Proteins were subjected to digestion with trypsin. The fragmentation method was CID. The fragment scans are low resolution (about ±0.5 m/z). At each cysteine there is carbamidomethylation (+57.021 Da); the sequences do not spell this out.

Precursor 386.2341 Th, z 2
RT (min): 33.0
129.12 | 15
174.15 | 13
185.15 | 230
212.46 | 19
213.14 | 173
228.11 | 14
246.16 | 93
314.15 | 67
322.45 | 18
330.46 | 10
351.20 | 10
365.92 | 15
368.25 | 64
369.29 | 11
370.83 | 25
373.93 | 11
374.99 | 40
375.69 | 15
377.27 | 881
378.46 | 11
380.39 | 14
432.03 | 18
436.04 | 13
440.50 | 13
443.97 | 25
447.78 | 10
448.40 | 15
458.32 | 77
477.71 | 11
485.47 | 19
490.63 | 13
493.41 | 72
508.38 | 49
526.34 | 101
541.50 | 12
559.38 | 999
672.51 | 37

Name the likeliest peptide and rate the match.
VITPDVK
Probability: 95%
Close rivals: n/a

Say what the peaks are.
y5 = 559.38, prec-H2O 2+ = 377.27, a2 = 185.15, b2 = 213.14, b5 = 526.34, y2 = 246.16, y4 = 458.32, b3 = 314.15, b5-H2O = 508.38, y6 = 672.51

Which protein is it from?
Ketol-acid reductoisomerase (NADP(+)) (ilvC, A6QIQ2), residues 265 to 271.

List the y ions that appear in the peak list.
y2, y4, y5 and y6.